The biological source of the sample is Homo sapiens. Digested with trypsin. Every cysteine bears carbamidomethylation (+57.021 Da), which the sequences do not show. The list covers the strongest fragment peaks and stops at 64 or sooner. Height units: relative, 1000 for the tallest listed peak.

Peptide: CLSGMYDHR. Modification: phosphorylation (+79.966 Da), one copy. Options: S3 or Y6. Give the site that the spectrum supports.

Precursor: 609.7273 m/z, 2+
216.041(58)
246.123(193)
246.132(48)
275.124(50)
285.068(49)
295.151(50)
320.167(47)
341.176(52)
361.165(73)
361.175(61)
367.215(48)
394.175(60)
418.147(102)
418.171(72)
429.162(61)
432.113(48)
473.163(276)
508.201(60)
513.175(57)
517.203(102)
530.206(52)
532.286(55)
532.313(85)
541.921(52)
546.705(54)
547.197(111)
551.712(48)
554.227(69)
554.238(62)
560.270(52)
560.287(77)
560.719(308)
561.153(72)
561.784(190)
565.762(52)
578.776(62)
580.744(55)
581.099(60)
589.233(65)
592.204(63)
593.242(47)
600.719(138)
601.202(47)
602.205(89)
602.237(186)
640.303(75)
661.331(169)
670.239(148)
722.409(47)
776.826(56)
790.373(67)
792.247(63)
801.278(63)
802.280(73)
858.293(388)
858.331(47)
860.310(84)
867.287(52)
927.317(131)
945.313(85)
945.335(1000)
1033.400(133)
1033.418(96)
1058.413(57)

It sits on Y6: CLSGMY[Phospho]DHR. Localization to Y6 is in line with b4 at 418.171, y4 at 670.239 and y6 at 858.293; localization to S3 is not.

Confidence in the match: very strong
Interpreted peaks:
y4 670.24
y5 +M 801.28
y6 +G 858.29
y7 +S 945.34
y7++ 473.16
y8 +L 1058.41
b4 418.17
b6 +MY[Phospho] 792.25
y2-NH3 295.15
y7-H2O 927.32
a2 246.12
p-H2O++ 600.72
p-NH3++ 601.20
imm. Y(ph) 216.04